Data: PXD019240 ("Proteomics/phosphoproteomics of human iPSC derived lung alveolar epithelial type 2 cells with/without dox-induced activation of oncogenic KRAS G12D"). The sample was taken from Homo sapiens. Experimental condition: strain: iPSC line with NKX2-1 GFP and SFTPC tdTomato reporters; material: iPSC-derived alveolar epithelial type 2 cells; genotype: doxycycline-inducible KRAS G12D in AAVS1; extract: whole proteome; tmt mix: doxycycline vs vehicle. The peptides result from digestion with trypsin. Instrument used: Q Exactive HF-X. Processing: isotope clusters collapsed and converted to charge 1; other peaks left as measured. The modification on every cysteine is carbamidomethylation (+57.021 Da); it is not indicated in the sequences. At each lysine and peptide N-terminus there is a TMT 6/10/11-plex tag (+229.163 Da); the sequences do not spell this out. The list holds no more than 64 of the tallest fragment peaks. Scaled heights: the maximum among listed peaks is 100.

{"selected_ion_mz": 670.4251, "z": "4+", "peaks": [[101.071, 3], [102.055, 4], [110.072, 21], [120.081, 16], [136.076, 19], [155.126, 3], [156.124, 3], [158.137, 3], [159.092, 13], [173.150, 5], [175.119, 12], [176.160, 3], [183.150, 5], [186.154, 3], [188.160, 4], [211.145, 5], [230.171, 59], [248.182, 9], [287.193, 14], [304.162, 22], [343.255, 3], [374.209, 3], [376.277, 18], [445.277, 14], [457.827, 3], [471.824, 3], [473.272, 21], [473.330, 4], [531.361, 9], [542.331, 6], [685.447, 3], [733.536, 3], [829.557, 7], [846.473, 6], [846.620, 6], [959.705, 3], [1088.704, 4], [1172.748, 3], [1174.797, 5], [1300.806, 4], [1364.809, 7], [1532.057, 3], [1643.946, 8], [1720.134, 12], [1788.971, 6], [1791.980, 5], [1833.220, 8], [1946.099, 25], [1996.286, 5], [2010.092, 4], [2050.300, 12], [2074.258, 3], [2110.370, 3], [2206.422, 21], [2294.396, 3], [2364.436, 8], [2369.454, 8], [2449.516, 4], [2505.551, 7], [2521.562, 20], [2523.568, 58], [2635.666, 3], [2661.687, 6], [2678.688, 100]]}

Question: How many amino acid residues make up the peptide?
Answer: Its length is 15 residues.

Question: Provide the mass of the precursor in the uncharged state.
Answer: 2677.671 Da, i.e. (m/z − 1.00728) × 4.

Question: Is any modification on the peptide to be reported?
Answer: No modification to report.

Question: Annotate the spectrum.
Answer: 136.08 is Imm-Y, 159.09 is Imm-W, 230.17 is tag ion, 287.19 is b1, 374.21 is internal PLY, 376.28 is y1, 445.28 is a2, 473.27 is b2, 542.33 is a3, 733.54 is y2, 846.47 is b5, 846.62 is y3, 959.71 is y4, 1174.80 is y6, 1532.06 is y7, 1720.13 is y9, 1833.22 is y10, 1996.29 is y11, 2206.42 is y13, 2678.69 is precursor

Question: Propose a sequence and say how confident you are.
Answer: GWPLYLSTKNTILKK 99%

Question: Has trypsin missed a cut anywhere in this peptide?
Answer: n = 2; after K9 and K14.

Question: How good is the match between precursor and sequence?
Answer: The computed m/z is 670.4249; the error is therefore +0.3 ppm.

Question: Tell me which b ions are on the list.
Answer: b1, b2 and b5.